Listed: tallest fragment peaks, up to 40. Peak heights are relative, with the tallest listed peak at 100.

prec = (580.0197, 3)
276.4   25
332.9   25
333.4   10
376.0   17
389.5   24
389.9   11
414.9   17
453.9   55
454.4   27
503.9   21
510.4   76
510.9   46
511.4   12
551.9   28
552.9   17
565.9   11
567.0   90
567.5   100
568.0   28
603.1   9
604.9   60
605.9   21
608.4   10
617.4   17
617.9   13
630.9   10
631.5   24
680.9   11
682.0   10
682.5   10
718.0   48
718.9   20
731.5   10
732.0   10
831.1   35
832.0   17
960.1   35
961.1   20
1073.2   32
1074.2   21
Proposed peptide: K(tmt)GHILELLTEVTR - 0.70; or (tmt)-KGHILELLTEVTR - 0.30
The site of the modification is ambiguous.
Peak annotations under the best match: 276.4 b3^2, 332.9 b4^2, 389.5 b5^2, 414.9 b2, 453.9 b6^2, 503.9 y4, 510.4 b7^2, 551.9 b3, 567.5 b8^2, 604.9 y5, 605.9 y5 M+1, 617.4 b9^2, 718.0 y6, 718.9 y6 M+1, 731.5 b11^2, 831.1 y7, 832.0 y7 M+1, 960.1 y8, 961.1 y8 M+1, 1073.2 y9, 1074.2 y9 M+1

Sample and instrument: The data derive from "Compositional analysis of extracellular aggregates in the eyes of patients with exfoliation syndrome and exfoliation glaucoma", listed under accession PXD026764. The sample was obtained from Homo sapiens. Sample details: material: lens capsule; fraction: 29% acetonitrile elution step. Enzyme: trypsin. Mass spectrometer Orbitrap Fusion, fragmentation CID. Low-resolution MS/MS; allow 0.5 m/z on fragment masses.